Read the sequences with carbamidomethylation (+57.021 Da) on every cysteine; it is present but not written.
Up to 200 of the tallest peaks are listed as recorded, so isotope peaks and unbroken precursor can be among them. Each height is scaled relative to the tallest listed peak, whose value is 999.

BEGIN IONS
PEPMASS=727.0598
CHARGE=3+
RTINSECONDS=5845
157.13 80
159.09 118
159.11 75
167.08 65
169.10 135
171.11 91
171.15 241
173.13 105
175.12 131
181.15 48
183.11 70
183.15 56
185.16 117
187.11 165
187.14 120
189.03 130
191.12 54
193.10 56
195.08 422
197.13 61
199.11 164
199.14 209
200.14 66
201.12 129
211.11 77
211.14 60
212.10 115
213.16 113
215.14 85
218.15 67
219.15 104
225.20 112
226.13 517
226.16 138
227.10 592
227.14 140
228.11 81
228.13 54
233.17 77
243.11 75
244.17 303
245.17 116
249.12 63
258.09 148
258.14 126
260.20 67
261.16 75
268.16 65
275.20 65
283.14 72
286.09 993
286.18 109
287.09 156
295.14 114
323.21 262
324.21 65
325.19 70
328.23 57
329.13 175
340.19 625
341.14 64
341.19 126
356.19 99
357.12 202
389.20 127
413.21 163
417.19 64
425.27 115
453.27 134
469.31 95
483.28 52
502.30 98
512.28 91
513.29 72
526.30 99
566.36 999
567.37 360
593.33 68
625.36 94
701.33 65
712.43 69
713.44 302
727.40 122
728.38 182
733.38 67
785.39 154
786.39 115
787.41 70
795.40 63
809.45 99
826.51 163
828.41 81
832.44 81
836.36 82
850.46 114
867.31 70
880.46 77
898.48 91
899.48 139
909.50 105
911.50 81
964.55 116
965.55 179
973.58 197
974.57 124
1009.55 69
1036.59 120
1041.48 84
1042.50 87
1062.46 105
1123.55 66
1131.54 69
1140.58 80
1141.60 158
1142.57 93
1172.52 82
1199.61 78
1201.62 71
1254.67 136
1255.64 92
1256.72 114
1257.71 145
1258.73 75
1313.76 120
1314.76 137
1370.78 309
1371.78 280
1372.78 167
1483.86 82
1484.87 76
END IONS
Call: [Formyl]-CPAPELLGGPSVFLFPPKPK - 90%
Molecular formula: C104H159N23O26S; Theoretical neutral mass: 2178.1547 Da; Precursor error: +1.3 ppm; Intensity explained: 39%; Residues whose order the peaks leave open: P4-L6, P10-V12, F13-L14, P17-K18, P19-K20
Assigned peaks:
189.03 → b1
212.10 → internal GGP
228.13 → internal LGG
244.17 → y2
245.17 → y2 M+1
258.09 → a2
286.09 → b2
287.09 → b2 M+1
323.21 → internal PPK
324.21 → internal PPK M+1
325.19 → internal LGGP
329.13 → a3
340.19 → internal PEL
341.19 → internal PEL M+1
357.12 → b3
453.27 → internal PELL
469.31 → y4
566.36 → y5
567.37 → y5 M+1
713.44 → y6
973.58 → y8
1256.72 → y11
1257.71 → y11 M+1
1313.76 → y12
1314.76 → y12 M+1
1370.78 → y13
1371.78 → y13 M+1
1372.78 → y13 M+2
1483.86 → y14
1484.87 → y14 M+1

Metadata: Origin (species): Homo sapiens. Conditions of this sample: material: wound fluid; clinical group: fingertip amputation wound; treatment: silicone finger cap. Digestion: trypsin. The mass spectrometer used for acquisition was Q Exactive HF.